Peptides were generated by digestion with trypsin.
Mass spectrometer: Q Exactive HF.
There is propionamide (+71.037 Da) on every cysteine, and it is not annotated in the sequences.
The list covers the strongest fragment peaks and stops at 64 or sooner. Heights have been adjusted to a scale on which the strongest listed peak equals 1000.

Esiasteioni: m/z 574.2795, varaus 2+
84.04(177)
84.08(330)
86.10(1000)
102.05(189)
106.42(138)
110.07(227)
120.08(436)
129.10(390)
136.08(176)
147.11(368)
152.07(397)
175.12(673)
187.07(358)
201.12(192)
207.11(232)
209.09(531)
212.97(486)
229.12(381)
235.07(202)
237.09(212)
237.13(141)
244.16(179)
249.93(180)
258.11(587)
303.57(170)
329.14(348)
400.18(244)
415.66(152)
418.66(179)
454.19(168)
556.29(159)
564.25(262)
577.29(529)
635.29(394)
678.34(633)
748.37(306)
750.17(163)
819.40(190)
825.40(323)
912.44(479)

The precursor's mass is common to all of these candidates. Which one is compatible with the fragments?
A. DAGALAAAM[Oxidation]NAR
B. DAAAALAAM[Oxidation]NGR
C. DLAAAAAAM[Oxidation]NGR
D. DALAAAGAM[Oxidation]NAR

Answer: B
Per candidate, the matched b and y ions number 2 for A, 9 for B, 4 for C and 3 for D.

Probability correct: 99%
Peak identities: imm. L/I 86.10, y1 175.12, b3 258.11, y6 635.29, b2 187.07, b4 329.14, y7 748.37, y5 564.25, b5 400.18, y8 819.40